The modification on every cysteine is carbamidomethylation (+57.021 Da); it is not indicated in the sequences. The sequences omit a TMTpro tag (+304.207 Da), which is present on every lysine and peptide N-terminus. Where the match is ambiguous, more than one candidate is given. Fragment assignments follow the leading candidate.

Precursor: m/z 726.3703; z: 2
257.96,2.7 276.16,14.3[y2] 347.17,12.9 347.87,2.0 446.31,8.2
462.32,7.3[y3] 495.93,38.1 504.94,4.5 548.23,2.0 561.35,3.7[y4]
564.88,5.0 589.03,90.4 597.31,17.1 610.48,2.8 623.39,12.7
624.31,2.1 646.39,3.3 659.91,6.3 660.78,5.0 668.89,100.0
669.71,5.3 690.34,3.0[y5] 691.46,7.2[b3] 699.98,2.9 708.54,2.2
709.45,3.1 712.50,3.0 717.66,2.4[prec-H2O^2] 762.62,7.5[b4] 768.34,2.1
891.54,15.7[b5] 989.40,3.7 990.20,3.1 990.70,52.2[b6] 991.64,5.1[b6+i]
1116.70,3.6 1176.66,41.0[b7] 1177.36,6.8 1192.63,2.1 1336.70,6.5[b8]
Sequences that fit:
1. CLIAEVWCP | high, 99%
Monoisotopic mass: 1450.7273 Da
Cleavages seen: 6 of 8
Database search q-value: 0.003
Neutral mass: 1450.726 Da
Termini: one end was not made by the enzyme
Residues whose order the peaks leave open: C1-I3

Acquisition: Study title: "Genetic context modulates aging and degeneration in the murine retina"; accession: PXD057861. The analysed material came from Mus musculus. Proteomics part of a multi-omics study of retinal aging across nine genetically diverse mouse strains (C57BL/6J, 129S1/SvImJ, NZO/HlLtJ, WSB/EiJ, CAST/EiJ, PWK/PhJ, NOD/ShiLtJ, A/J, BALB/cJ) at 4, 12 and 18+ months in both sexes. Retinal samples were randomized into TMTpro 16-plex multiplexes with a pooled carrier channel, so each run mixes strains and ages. Half retinas extracted in methanol:acetonitrile:water, protein pellets resolubilized, reduced, alkylated, trypsin digested, C18 cleaned, TMTpro 16-plex labelled with pooled carrier; nanoLC 180 min on Orbitrap Eclipse with FAIMS, SPS MS3 real-time search, positive mode. Recorded for this sample: material: retina; mixed conditions: nine mouse strains at 4, 12 and 18 months, both sexes, plus pooled carrier channel. Protein cleavage by trypsin. Instrument: Orbitrap Eclipse; fragmentation: CID. Expect fragment mass errors of up to 0.5 m/z.